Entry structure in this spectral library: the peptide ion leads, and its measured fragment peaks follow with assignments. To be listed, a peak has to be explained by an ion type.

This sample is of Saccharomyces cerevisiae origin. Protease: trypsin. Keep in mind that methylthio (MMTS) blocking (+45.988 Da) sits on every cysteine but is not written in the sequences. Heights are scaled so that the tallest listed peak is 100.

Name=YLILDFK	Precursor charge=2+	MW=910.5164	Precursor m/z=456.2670
136.076 100 = imm Y
249.161 51 = a2
635.380 40 = y5
120.081 40 = imm F
294.182 38 = y2
129.103 23 = y1-H2O
522.293 22 = y4
277.157 18 = b2
147.113 15 = y1
227.176 15 = LI internal
409.211 15 = y3
748.462 14 = y6
342.203 12 = ILD internal
199.181 11 = LI-CO internal
Posterior probability: 99%

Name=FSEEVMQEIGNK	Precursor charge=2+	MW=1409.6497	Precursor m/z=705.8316
120.081 100 = imm F
129.103 81 = y1-H2O
819.407 23 = y7
104.053 22 = imm M
207.113 21 = a2
318.180 17 = y3
147.113 17 = y1
431.266 11 = y4
235.108 11 = b2
102.055 11 = imm E
688.369 10 = y6
918.474 9 = y8
Posterior probability: 99%

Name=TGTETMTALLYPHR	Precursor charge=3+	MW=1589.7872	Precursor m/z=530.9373
409.233 100 = y3
227.177 73 = LL internal
136.076 70 = imm Y
199.181 69 = LL-CO internal
572.296 67 = y4
685.382 56 = y5
175.120 29 = y1
798.467 28 = y6
159.077 19 = b2
970.550 19 = y8
775.334 18 = b8-H2O
205.120 17 = y3++
249.161 17 = LY-CO internal
131.082 17 = a2
869.501 16 = y7
392.207 9 = y3-NH3
110.072 8 = imm H
286.652 8 = y4++
312.180 8 = y2
231.099 8 = TE internal
277.157 7 = LY internal
203.104 7 = TE-CO internal
233.096 7 = TM internal
Posterior probability: 99%

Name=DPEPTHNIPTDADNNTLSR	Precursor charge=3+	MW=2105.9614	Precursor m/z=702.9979
1203.572 100 = y11
904.416 88 = b8
1005.465 78 = y9
602.287 76 = y11++
791.338 75 = b7
213.088 67 = b2
1106.503 63 = y10
890.437 58 = y8
325.189 57 = NIP internal
819.400 56 = y7
590.320 55 = y5
185.093 53 = a2
189.087 50 = TD-CO internal
342.129 45 = b3
110.071 45 = imm H
563.291 44 = PTHNI internal
314.136 40 = a3
396.168 37 = b7++
450.211 35 = PTHN internal
217.082 35 = TD internal
1186.543 33 = y11-NH3
102.055 33 = imm E
175.119 32 = y1
476.281 31 = y4
375.235 29 = y3
199.108 25 = PT internal
Posterior probability: 99%

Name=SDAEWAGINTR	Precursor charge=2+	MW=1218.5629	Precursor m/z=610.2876
631.355 100 = y6
817.435 85 = y7
560.318 80 = y5
203.067 48 = b2
274.105 43 = b3
159.092 24 = imm W
201.087 23 = AE internal
946.477 21 = y8
390.211 13 = y3
403.146 13 = b4
175.072 12 = a2
175.119 11 = y1
1017.520 10 = y9
503.297 10 = y4
385.140 7 = b4-H2O
173.093 6 = AE-CO internal
387.169 5 = AEW internal
Posterior probability: 99%